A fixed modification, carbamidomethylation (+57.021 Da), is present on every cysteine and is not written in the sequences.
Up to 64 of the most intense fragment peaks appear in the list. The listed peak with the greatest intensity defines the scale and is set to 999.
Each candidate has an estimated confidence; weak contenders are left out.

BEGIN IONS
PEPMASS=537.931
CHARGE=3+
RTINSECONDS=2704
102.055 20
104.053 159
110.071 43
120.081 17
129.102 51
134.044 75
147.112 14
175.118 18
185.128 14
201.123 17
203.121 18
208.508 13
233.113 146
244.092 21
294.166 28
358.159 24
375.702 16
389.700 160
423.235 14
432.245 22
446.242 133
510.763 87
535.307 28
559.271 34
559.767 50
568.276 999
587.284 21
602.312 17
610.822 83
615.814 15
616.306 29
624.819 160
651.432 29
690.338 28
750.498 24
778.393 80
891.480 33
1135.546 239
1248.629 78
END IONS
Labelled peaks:
- y1, 134.044
- y2, 233.113
- b2, 294.166
- b4, 535.307
- b6, 778.393
- b6 2+, 389.700
- b7, 891.480
- b7 2+, 446.242
- b8 2+, 510.763
- b9, 1135.546
- b9 2+, 568.276
- b10, 1248.629
- b10 2+, 624.819
- b11 2+, 690.338
- b9-H2O 2+, 559.271
- b9-NH3 2+, 559.767
- b10-H2O 2+, 615.814
- b10-NH3 2+, 616.306
- int. NE, 244.092
- int. IED, 358.159
- E immonium, 102.055
- M immonium, 104.053
- H immonium, 110.071
Best hit: HRLQNEIEDLMVD (confidence 0.99)
Elemental formula: C67H110N20O24S
Bond coverage: 9 of 12
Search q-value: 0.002
Neutral mass: 1610.771 Da
Cleavage: one end was not made by the enzyme
Order taken from the database: H1-R2, L3-Q4, N5-E6

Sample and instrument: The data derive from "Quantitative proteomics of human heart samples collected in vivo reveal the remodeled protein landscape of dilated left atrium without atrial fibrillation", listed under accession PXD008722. The sample was taken from Homo sapiens. Sample details: material: right atrium biopsy; clinical group: mitral valve regurgitation; fraction: 2. The sample was digested using trypsin. MS2 spectra: HCD, acquired on Q Exactive.